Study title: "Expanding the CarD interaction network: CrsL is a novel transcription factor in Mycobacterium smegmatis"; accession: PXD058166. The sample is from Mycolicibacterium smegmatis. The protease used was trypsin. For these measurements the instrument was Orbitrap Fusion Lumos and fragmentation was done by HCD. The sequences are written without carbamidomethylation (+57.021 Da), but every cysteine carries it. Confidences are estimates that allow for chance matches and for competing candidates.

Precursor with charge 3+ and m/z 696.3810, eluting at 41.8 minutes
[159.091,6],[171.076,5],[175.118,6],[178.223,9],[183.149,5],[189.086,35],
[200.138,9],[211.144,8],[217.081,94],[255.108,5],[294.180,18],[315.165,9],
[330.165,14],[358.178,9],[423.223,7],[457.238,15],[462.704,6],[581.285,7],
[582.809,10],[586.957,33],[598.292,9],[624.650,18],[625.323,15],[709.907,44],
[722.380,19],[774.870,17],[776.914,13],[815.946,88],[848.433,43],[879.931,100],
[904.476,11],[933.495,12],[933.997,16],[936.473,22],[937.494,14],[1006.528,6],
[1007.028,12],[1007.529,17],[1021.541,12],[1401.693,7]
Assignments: y1 175.118 | y5²⁺ 294.180 | AKD internal 315.165 | b5 457.238 | y13²⁺ 709.907 | y15²⁺ 815.946 | y8-NH3 933.495
Likeliest peptide: AAAKDPDVGRGVSYLIEVAR (high, 90%)
PTMs: none
Chemical formula: C91H151N27O29
Monoisotopic mass: 2086.1171 Da
Mass error: +1.9 ppm
Explained intensity: 24%
Measured neutral mass: 2086.121 Da
Stretches of unproven order: A1-D5, P6-D7, V8-L15, I16-A19